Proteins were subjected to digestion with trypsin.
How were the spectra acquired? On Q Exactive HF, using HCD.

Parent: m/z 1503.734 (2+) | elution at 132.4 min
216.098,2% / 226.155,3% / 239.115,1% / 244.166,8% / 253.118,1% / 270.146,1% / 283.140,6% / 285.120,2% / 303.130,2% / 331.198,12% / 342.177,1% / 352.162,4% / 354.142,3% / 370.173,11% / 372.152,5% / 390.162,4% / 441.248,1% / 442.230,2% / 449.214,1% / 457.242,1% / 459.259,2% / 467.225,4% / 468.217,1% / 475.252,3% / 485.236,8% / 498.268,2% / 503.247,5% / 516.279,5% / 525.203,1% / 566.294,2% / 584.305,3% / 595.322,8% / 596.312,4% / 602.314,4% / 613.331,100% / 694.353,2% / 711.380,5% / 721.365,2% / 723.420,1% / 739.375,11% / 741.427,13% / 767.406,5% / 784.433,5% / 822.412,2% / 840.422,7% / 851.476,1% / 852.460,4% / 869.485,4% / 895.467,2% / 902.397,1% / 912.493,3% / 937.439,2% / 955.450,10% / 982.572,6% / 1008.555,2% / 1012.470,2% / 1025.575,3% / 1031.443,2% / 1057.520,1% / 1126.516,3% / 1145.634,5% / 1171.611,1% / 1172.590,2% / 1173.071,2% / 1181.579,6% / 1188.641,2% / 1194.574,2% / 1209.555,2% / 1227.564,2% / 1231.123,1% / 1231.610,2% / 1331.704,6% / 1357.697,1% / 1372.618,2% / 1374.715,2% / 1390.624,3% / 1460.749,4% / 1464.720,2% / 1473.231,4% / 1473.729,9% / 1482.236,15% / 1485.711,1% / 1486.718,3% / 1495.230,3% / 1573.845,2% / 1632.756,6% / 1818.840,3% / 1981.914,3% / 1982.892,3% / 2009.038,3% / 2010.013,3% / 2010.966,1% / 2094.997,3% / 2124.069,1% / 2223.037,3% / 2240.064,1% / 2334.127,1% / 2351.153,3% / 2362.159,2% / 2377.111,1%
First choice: no peptide assigned
Neutral mass: 3005.453 Da